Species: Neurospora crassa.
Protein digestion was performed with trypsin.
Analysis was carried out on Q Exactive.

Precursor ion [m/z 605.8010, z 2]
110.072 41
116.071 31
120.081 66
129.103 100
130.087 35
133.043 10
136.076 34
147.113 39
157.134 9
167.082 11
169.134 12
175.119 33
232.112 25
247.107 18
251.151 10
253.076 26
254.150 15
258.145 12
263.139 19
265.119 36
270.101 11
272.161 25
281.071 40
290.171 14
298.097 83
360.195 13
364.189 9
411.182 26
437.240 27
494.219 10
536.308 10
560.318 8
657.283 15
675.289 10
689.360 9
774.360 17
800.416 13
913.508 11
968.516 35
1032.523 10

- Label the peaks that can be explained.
  147.11 y1 | 290.17 y2 | 437.24 y3 | 536.31 y4 | 800.42 y6 | 913.51 y7 | 298.10 b2 | 411.18 b3 | 675.29 b5 | 774.36 b6 | 129.10 y1-H2O | 130.09 y1-NH3 | 272.16 y2-H2O | 494.22 b4-H2O | 657.28 b5-H2O | 133.04 a1 | 270.10 a2 | 247.11 internal-TY-H2O | 251.15 internal-HL | 263.14 internal-YV | 265.12 internal-TY | 364.19 internal-TYV | 110.07 imm(H) | 120.08 imm(F) | 136.08 imm(Y)

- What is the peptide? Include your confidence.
  C[Carbamidomethyl]HLTYVFE[Methyl]K
Match confidence: 90%

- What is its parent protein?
  Ubiquitin-ribosomal protein eS31 fusion protein (ubi::crp-6, P14799), residues 144 to 152.